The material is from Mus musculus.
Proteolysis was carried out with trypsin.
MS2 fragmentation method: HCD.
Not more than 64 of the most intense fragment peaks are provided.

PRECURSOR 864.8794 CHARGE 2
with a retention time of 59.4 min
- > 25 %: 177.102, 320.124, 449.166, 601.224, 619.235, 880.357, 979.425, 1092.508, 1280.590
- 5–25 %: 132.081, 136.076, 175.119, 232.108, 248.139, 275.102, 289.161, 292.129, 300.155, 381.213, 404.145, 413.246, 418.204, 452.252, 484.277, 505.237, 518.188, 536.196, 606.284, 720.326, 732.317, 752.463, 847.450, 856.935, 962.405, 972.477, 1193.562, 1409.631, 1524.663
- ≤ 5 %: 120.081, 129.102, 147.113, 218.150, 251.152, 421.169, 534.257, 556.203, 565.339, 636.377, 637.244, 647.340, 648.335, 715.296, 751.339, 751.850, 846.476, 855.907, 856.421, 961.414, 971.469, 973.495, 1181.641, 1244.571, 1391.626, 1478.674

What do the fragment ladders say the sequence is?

Converting the precursor at m/z 864.8794 (2+) to neutral mass gives 1727.744 Da.

Start at 19.018 (water plus a proton) and follow the y series from the C-terminus:
y1 175.119: +156.101 = R
y ion 289.161: +114.042 = possibly N, or G + G
y ion 418.204: +129.043 = E
y ion 505.237: +87.033 = S
y ion 606.284: +101.047 = T
y ion 720.326: +114.042 = N
y ion 880.357: +160.031 = C(+57.02)
y ion 979.425: +99.068 = V
y ion 1092.508: +113.083 = L/I
y ion 1193.562: +101.054 = T
y ion 1280.590: +87.028 = S
y ion 1409.631: +129.041 = E
y ion 1524.663: +115.032 = D
The whole peptide (MH+) lies 204.09 above the last y ion, matching F with the terminal +57.02

Here is the b series, read from the N-terminus and starting from a proton (1.007):
b ion 320.124: +319.117 = an unassigned stretch
b ion 449.166: +129.042 = E
b ion 536.196: +87.030 = S
b ion 637.244: +101.048 = T

These steps get as far as [Carbamidomethyl]-FDESTLVC[Carbamidomethyl]NTSE<114.042>R, leaving the gaps open. Any L could be I.

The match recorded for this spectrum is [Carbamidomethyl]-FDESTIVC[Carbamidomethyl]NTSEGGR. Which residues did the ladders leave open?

GG weighs 114.043, for the gap of 114.042.
Calculated mass 1727.742 Da; observed 1727.744 Da.

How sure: strong
Assigned peaks: 120.081: immonium F | 175.119: y1 | 177.102: a1 | 289.161: y3 | 292.129: a2 | 320.124: b2 | 418.204: y4 | 421.169: a3 | 449.166: b3 | 505.237: y5 | 518.188: b4-H2O | 536.196: b4 | 606.284: y6 | 619.235: b5-H2O | 637.244: b5 | 720.326: y7 | 732.317: b6-H2O | 880.357: y8 | 961.414: y9-H2O | 962.405: y9-NH3 | 979.425: y9 | 1092.508: y10 | 1193.562: y11 | 1280.590: y12 | 1391.626: y13-H2O | 1409.631: y13 | 1524.663: y14